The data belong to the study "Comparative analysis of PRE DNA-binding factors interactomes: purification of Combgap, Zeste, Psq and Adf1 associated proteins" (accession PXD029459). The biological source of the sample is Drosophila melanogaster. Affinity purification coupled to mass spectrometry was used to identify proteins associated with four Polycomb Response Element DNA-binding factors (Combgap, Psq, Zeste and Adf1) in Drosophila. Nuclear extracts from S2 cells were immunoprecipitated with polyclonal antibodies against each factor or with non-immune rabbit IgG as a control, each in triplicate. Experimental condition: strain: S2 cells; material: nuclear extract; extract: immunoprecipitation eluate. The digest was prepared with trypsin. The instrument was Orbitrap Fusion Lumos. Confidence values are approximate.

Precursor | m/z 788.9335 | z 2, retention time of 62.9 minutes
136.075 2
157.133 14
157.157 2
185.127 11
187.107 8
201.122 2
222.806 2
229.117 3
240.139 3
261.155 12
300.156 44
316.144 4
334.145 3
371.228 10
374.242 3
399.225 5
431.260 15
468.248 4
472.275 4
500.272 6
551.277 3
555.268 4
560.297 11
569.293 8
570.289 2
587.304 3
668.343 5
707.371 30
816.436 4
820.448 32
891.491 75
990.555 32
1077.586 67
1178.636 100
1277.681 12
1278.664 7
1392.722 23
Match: ALDVTSVAIFEGINK
How sure: confident
Could also be: none close
PTMs: none; Calculated monoisotopic mass: 1575.8508 Da; Bond coverage: 12 of 14; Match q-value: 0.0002; Observed mass: 1575.852 Da; Order not fixed by the main ion series: A1-L2, N14-K15
Marked peaks:
136.075 2 ?
157.133 14 a2
157.157 2 ?
185.127 11 b2
187.107 8 internal-SV
201.122 2 internal-VT
222.806 2 ?
229.117 3 internal-LD
240.139 3 ?
261.155 12 y2
300.156 44 b3
316.144 4 ?
334.145 3 ?
371.228 10 a4
374.242 3 y3
399.225 5 b4
431.260 15 y4
468.248 4 ?
472.275 4 a5
500.272 6 b5
551.277 3 ?
555.268 4 ?
560.297 11 y5
569.293 8 b6-18
570.289 2 ?
587.304 3 b6
668.343 5 ?
707.371 30 y6
816.436 4 ?
820.448 32 y7
891.491 75 y8
990.555 32 y9
1077.586 67 y10
1178.636 100 y11
1277.681 12 ?
1278.664 7 ?
1392.722 23 y13